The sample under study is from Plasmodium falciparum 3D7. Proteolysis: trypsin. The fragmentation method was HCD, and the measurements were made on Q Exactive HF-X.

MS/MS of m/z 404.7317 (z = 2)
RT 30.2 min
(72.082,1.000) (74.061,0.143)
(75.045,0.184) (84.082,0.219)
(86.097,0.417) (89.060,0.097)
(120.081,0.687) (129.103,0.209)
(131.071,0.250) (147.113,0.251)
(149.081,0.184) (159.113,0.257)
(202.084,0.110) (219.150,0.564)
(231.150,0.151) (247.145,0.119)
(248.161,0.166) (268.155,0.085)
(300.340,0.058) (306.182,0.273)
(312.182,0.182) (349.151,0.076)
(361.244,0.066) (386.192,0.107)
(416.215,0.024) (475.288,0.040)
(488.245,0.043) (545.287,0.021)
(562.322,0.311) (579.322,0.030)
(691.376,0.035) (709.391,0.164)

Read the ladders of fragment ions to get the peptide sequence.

Precursor m/z 404.7317, charge 2+, neutral mass 807.449 Da.

The y ions, taken from the C-terminus, build up from water plus a proton (19.018):
y1 147.113: +128.095 = K
y2 248.161: +101.048 = T
y3 361.244: +113.083 = L/I
y4 475.288: +114.044 = N
y5 562.322: +87.034 = S
y6 709.391: +147.069 = F
Delta (MH+ - last y): 99.07 = V

It matches VFSNLTK, which is 807.449 Da by calculation. These steps cannot tell L from I.

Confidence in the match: 0.99
Peak assignments: 72.082 V immonium, 74.061 T immonium, 84.082 K-NH3 immonium, 86.097 L/I immonium, 120.081 F immonium, 129.103 y1-H2O+, 147.113 y1+, 202.084 int. SN, 219.150 a2+, 247.145 b2+, 248.161 y2+, 306.182 a3+, 349.151 int. FSN, 361.244 y3+, 416.215 int. SNLT, 475.288 y4+, 562.322 y5+, 691.376 y6-H2O+, 709.391 y6+